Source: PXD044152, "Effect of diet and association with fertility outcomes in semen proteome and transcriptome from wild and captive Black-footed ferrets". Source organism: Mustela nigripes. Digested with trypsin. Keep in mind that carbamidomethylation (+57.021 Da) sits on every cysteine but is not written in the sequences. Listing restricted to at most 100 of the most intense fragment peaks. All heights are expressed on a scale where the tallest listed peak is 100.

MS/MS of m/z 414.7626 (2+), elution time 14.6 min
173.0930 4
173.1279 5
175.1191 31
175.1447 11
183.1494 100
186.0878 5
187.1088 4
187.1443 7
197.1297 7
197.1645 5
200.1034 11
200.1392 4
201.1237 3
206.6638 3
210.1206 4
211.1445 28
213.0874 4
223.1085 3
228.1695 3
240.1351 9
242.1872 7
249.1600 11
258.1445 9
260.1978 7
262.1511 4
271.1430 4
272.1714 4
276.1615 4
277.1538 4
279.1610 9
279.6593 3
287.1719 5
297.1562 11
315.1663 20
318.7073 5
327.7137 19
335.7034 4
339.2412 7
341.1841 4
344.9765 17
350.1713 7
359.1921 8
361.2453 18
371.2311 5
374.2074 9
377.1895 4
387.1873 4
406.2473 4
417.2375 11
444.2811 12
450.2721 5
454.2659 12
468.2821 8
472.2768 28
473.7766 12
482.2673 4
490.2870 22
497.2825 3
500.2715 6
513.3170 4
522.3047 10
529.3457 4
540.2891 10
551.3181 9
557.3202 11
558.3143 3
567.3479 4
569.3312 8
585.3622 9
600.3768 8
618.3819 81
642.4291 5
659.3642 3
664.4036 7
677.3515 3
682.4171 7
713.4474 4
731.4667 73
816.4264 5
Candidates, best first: unassigned